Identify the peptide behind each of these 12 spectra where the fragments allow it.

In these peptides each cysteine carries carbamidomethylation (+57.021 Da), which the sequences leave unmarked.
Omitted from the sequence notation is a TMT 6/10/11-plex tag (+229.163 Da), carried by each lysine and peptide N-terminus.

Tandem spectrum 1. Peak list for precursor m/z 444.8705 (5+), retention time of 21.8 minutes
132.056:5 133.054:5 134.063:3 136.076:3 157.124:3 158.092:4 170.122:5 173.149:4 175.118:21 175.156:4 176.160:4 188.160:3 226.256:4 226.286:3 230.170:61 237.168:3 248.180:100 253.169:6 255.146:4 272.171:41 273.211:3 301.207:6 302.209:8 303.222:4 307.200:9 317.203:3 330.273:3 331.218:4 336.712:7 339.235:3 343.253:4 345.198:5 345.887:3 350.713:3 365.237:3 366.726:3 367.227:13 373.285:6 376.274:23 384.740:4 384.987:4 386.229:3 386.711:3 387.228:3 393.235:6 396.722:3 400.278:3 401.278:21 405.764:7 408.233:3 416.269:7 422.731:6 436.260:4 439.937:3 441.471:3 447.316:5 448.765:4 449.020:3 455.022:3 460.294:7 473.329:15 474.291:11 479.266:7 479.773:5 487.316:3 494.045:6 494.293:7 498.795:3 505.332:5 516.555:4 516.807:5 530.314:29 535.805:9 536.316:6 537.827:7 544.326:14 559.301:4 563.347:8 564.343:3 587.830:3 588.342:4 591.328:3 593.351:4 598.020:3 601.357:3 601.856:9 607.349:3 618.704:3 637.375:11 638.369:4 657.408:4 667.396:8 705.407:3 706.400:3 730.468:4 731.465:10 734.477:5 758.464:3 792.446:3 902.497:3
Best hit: no peptide assigned
Precursor neutral mass: 2219.316 Da

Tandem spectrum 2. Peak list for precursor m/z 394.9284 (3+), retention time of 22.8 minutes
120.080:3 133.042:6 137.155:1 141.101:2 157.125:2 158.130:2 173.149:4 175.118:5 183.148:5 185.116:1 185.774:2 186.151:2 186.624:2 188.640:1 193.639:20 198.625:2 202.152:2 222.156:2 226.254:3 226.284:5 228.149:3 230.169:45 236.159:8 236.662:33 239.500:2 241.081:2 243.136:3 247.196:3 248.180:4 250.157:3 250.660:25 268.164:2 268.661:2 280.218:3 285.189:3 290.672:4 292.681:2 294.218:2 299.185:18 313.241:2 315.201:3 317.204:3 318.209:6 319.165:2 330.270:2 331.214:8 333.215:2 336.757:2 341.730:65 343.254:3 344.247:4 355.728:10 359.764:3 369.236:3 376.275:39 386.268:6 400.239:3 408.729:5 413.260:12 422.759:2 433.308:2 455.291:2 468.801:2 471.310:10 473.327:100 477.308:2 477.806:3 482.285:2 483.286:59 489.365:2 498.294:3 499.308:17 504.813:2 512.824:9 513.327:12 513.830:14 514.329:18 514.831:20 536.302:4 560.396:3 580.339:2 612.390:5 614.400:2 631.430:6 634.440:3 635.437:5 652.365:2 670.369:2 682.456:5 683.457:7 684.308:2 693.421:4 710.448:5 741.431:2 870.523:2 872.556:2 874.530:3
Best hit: no confident match
Precursor neutral mass: 1181.763 Da

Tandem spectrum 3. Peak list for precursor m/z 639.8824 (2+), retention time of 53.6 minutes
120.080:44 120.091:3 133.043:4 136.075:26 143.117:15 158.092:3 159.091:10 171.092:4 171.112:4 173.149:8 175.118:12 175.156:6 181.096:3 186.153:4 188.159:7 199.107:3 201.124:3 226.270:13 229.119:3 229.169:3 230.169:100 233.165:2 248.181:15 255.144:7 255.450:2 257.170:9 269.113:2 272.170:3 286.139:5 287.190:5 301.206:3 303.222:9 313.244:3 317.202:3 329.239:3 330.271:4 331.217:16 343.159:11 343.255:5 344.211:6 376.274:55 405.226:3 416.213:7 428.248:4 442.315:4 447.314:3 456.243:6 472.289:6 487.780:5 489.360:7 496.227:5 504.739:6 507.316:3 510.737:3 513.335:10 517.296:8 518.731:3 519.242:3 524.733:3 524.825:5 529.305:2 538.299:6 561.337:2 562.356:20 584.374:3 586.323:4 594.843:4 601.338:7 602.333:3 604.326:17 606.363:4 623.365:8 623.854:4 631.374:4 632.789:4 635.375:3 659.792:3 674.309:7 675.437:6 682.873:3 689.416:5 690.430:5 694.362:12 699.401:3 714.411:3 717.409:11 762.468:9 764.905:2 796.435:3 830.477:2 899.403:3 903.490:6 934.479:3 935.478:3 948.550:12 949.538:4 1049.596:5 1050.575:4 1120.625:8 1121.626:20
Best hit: not identified
Precursor neutral mass: 1277.750 Da

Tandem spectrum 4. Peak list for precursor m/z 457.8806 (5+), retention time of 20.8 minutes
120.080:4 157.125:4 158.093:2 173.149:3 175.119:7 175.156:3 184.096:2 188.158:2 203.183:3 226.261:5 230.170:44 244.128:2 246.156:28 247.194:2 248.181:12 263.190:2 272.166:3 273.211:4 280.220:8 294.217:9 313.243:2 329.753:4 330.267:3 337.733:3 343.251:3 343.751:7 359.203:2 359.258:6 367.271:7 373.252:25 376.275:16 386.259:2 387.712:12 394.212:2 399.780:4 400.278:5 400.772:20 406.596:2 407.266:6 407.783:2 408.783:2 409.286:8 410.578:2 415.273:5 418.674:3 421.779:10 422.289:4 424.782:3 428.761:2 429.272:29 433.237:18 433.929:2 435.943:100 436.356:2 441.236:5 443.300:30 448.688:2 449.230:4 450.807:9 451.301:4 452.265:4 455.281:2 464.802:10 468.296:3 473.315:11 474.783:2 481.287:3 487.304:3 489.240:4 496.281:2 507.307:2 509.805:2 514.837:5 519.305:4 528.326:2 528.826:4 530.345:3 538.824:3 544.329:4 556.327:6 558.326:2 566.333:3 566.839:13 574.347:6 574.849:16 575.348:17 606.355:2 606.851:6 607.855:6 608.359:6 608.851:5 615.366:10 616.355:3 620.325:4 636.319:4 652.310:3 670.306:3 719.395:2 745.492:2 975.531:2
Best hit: unknown
Precursor neutral mass: 2284.367 Da

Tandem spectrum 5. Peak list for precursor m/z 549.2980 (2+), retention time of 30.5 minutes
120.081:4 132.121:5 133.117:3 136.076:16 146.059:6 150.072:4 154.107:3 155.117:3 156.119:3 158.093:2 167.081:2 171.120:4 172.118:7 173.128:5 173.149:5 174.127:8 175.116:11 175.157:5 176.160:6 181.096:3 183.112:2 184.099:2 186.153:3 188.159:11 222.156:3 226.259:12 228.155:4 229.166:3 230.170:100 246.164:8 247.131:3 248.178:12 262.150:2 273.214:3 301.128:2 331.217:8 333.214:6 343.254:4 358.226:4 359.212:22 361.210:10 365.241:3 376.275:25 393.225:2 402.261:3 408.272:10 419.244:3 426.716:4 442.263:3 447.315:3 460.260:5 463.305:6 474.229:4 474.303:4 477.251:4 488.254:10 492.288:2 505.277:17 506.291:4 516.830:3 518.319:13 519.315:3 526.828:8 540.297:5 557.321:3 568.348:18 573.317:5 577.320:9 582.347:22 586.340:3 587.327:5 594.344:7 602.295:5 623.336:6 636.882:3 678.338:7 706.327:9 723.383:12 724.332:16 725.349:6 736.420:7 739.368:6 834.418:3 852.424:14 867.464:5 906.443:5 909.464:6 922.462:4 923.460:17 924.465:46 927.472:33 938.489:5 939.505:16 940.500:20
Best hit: unidentified
Precursor neutral mass: 1096.581 Da

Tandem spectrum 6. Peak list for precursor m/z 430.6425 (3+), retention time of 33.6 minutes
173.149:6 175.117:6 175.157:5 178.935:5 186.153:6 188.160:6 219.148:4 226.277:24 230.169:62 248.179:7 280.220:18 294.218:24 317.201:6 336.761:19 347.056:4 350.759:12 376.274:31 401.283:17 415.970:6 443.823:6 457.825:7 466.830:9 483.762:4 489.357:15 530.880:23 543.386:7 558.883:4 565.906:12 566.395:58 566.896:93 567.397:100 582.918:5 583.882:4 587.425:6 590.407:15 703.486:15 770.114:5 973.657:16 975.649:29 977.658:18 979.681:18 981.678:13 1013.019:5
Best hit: unassigned
Precursor neutral mass: 1288.906 Da

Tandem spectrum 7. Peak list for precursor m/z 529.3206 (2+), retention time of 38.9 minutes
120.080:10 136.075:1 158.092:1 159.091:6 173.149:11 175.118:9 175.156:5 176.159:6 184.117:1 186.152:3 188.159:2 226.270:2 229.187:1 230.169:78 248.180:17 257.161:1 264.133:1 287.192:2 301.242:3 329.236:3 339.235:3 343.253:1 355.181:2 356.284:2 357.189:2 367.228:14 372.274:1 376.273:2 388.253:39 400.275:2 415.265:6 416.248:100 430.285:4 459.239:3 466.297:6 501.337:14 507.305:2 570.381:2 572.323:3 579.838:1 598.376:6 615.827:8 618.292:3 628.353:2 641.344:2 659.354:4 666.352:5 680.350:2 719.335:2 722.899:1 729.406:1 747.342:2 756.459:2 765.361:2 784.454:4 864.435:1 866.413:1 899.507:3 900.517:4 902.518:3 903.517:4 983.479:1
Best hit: VTPAWVR
Certainty: 70%
Precursor neutral mass: 1056.627 Da
Peak assignments:
- 158.092: y1-NH3
- 159.091: imm. W
- 175.118: y1
- 230.169: cleaved tag
- 257.161: y2-NH3
- 301.242: a1
- 329.236: b1
- 430.285: b2
- 570.381: a4
- 598.376: b4
- 628.353: y5
- 729.406: y6
- 756.459: a5
- 784.454: b5

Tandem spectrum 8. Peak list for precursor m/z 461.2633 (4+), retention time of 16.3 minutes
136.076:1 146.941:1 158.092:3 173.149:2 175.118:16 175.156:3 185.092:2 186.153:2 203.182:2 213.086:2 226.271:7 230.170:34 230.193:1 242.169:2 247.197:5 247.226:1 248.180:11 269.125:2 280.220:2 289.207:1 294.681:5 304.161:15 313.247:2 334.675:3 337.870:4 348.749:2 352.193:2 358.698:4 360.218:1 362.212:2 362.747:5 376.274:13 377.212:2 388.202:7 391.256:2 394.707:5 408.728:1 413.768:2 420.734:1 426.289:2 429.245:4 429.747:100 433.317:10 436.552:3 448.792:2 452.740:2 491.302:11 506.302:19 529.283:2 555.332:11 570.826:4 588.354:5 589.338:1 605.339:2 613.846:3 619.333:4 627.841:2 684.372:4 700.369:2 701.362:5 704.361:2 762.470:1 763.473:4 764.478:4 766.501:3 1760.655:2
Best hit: KHTADENPDK
Certainty: 95%
Matched intensity: 28%
Bond coverage: 7 of 9
Protein: Protein ECT2 (ECT2, Q9H8V3)
Protein's organism: Homo sapiens
Precursor neutral mass: 1841.024 Da
Peak assignments:
- 230.170: cleaved tag
- 242.169: b2(3+)
- 294.681: y3(2+)
- 337.870: b5(3+)
- 362.747: b2(2+)
- 376.274: y1
- 448.792: b4(2+)
- 491.302: y2
- 506.302: b5(2+)
- 570.826: b6(2+)
- 588.354: y3
- 619.333: b7-NH3(2+)
- 627.841: b7(2+)

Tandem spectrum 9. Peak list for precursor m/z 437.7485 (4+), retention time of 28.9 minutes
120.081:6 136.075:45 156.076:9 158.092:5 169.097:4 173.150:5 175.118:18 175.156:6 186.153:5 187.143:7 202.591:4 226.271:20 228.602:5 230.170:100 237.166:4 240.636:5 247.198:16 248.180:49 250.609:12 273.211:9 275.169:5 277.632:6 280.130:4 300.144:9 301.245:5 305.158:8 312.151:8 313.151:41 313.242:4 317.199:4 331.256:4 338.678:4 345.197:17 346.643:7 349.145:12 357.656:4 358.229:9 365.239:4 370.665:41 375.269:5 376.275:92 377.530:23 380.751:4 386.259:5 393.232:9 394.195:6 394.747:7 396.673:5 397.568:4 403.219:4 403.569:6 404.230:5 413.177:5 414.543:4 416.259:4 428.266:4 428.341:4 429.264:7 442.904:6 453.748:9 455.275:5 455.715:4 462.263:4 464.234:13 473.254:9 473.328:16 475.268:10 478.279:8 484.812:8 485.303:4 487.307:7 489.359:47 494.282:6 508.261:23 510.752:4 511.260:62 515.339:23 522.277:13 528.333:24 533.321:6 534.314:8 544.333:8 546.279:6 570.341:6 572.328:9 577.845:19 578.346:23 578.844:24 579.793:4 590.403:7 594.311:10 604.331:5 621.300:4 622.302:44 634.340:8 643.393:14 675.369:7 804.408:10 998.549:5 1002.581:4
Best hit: YEIRDDHTLK
Certainty: 90%
Matched intensity: 32%
Bond coverage: 7 of 9
Protein: Roundabout homolog 1 (ROBO1, Q9Y6N7)
Protein's organism: Homo sapiens
Precursor neutral mass: 1746.965 Da
Peak assignments:
- 136.075: imm. Y
- 230.170: cleaved tag
- 365.239: a1
- 376.275: y1
- 393.232: b1
- 453.748: b5(2+)
- 489.359: y2
- 494.282: a2
- 511.260: b6(2+)
- 522.277: b2
- 579.793: b7(2+)
- 590.403: y3
- 621.300: b8-H2O(2+)

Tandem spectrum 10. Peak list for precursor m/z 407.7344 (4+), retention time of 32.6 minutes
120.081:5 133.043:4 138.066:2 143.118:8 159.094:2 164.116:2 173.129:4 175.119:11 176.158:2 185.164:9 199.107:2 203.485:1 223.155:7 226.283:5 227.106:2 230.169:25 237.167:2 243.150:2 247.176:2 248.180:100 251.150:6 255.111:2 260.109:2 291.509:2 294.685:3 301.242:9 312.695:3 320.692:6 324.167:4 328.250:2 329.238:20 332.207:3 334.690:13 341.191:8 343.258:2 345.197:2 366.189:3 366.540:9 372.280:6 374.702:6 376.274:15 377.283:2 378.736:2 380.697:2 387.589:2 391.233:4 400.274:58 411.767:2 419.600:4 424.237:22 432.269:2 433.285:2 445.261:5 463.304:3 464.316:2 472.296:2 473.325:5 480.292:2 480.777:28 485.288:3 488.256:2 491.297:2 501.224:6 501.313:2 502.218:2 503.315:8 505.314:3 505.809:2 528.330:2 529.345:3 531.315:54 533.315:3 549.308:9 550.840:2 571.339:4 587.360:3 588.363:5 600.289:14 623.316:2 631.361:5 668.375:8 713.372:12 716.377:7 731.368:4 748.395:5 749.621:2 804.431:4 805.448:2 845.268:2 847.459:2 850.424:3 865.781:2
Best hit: unknown
Precursor neutral mass: 1626.908 Da

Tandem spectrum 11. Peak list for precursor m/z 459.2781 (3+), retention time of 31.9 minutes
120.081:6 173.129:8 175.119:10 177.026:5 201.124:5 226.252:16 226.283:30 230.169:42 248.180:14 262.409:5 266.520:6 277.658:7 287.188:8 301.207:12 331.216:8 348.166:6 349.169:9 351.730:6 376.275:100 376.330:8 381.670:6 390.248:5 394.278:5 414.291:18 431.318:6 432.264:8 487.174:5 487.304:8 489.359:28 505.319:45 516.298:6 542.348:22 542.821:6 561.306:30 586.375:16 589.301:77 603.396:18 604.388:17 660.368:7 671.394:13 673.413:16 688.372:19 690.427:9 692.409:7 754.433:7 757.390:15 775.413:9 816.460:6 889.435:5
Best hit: AIQETVEK
Certainty: 98%
Matched intensity: 41%
Bond coverage: 7 of 7
Protein: Conserved oligomeric Golgi complex subunit 8 (COG8, Q96MW5)
Protein's organism: Homo sapiens
Precursor neutral mass: 1374.812 Da
Peak assignments:
- 230.169: cleaved tag
- 301.207: b1
- 376.275: y1
- 414.291: b2
- 487.304: y2-H2O
- 505.319: y2
- 542.348: b3
- 586.375: y3-H2O
- 604.388: y3
- 671.394: b4
- 754.433: b5-H2O
- 816.460: y5-H2O

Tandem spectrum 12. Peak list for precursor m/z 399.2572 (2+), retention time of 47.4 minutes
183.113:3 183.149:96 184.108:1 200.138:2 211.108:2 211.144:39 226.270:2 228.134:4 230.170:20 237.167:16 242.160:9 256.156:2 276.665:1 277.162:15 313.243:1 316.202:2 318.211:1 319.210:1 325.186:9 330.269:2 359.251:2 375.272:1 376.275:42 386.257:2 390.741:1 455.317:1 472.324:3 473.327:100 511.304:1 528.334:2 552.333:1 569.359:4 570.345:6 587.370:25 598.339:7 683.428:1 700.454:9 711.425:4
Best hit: no confident match
Precursor neutral mass: 796.500 Da

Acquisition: Source organism: Homo sapiens. Experimental condition: strain: SaOS-2; material: osteosarcoma cells; tmt mix: MST4 overexpression and empty vector control, three replicates each. Peptides were produced with trypsin as the protease. Spectra were acquired by HCD fragmentation; the instrument was Orbitrap Fusion.